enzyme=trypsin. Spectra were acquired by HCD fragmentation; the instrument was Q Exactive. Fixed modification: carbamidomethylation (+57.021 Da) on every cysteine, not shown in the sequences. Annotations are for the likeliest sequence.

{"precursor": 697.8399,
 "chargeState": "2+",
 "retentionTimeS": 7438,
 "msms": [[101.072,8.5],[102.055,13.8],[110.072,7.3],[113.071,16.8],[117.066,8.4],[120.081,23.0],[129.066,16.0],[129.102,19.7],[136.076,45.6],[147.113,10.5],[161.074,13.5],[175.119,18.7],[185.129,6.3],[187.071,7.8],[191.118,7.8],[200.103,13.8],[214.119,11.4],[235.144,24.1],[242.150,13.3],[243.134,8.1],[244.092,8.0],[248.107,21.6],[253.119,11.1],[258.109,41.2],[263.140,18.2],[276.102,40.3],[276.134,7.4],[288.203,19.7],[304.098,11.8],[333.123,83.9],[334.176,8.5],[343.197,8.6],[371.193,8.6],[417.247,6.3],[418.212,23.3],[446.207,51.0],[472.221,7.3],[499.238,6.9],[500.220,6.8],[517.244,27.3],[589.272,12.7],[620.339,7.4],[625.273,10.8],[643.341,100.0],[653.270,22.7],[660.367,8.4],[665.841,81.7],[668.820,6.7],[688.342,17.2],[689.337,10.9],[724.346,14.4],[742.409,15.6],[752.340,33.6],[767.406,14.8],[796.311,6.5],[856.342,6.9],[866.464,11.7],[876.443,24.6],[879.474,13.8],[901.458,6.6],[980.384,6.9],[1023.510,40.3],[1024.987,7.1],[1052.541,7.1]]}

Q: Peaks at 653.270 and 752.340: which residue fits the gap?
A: Observed difference: 99.070. Matching residue: valine (V). Residue mass: 99.068.

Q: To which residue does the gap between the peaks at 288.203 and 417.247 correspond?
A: Difference 129.044, in line with glutamate (E) (residue mass 129.043).

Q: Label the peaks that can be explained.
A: 175.119 y1+ +R; 288.203 y2+ +L; 417.247 y3+ +E; 643.341 y5+ +PE; 742.409 y6+ +V; 879.474 y7+ +H; 653.270 b6+; 752.340 b7+ +V; 589.272 b6-CH4SO+; 688.342 b7-CH4SO+; 625.273 a6+; 724.346 a7+; 665.841 parent-CH4SO++; 101.072 Imm-Q; 102.055 Imm-E; 110.072 Imm-H

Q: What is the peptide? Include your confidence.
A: [Gln->pyro-Glu]-QGLSM[Oxidation]HVPEELR
Certainty: confident
Likely co-fragmented peptide: AGEIFSENNLTAK [z=2] - 129.066 b2+; 147.113 y1+; 258.109 b3+; 371.193 b4+; 660.367 y6+; 876.443 y8+; 1023.510 y9+